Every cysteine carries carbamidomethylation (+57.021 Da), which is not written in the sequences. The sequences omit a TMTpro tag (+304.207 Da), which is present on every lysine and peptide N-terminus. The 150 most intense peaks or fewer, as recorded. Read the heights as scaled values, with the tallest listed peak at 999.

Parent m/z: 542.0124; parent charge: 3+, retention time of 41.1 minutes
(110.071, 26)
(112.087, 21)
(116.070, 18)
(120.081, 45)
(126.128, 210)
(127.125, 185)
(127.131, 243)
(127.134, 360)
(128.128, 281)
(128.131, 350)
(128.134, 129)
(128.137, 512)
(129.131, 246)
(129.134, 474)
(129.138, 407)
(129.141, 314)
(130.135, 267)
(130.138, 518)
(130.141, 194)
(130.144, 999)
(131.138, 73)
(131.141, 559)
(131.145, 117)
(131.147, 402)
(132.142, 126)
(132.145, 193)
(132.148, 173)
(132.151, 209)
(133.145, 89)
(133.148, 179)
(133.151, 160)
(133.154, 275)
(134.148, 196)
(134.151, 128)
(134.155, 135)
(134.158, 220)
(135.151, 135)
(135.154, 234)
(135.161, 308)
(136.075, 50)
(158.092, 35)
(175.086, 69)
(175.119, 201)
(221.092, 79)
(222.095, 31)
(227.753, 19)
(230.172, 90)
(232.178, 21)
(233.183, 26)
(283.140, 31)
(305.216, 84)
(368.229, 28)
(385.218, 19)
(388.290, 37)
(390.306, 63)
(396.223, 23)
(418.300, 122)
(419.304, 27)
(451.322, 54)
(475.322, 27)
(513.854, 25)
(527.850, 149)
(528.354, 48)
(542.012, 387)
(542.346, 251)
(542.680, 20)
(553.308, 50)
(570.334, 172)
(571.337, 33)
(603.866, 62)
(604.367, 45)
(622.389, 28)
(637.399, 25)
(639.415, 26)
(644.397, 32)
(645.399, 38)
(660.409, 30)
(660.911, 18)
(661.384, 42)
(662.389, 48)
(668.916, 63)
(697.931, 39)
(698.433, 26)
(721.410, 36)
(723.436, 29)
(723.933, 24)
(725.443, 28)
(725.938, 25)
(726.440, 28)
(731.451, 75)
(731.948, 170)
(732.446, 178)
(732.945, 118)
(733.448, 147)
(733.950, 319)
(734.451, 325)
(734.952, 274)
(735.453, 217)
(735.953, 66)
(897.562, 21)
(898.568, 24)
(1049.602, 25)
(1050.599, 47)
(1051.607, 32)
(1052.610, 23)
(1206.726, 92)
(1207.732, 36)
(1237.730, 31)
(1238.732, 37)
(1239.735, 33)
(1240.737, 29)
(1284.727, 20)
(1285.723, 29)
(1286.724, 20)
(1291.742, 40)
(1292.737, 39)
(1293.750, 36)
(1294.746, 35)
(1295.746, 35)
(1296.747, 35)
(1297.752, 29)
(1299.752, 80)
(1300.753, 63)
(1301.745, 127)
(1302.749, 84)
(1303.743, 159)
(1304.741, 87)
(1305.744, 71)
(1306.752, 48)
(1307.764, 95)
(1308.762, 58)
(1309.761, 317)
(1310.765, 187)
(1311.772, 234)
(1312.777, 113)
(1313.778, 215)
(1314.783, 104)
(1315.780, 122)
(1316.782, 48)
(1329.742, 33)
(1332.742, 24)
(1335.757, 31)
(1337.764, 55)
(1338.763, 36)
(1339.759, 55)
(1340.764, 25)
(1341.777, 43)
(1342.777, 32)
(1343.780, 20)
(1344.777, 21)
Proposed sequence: IGFKPAGGIR
Estimated probability: 99%
Elemental formula: C63[13C]14H128N16[15N]4O17
Calculated mass: 1623.0117 Da
Mass error: +2.2 ppm
Backbone bonds with an ion: 6 of 9
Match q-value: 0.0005
Protein's organism: Homo sapiens
Measured neutral mass: 1623.015 Da
Peaks accounted for: 175.119 y1, 570.334 y6, 1206.726 y9, 603.866 y9++, 418.300 b1, 475.322 b2, 622.389 b3, 527.850 b4++, 668.916 b8++, 158.092 y1-NH3, 385.218 y4-NH3, 553.308 y6-NH3, 660.409 b8-NH3++, 390.306 a1, 542.012 parent+++, 283.140 int. PAGG, 396.223 int. PAGGI, 637.399 int. GFK, 734.451 int. GFKP, 112.087 R-NH3 immonium, 120.081 F immonium, 305.216 cleaved tag, 126.128 reporter ion, 127.125 reporter ion, 127.131 reporter ion, 127.134 reporter ion, 128.128 reporter ion, 128.131 reporter ion, 128.134 reporter ion, 128.137 reporter ion, 129.131 reporter ion, 129.134 reporter ion, 129.138 reporter ion, 129.141 reporter ion, 130.135 reporter ion, 130.138 reporter ion, 130.141 reporter ion, 130.144 reporter ion, 131.138 reporter ion, 131.141 reporter ion, 131.145 reporter ion, 131.147 reporter ion, 132.142 reporter ion, 132.145 reporter ion, 132.148 reporter ion, 132.151 reporter ion, 133.145 reporter ion, 133.148 reporter ion, 133.151 reporter ion, 133.154 reporter ion, 134.148 reporter ion, 134.151 reporter ion, 134.155 reporter ion, 134.158 reporter ion, 135.151 reporter ion, 135.154 reporter ion, 135.161 reporter ion, 419.304 b1 isotope, 528.354 b4++ isotope, 542.346 parent+++ isotope, 542.680 parent+++ 2nd isotope, 571.337 y6 isotope, 604.367 y9++ isotope, 660.911 b8-NH3++ isotope, 735.453 int. GFKP isotope, 1207.732 y9 isotope

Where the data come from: The biological source of the sample is Homo sapiens. Sample details: material: cells. Proteins were proteolysed with trypsin. Fragmentation technique: HCD.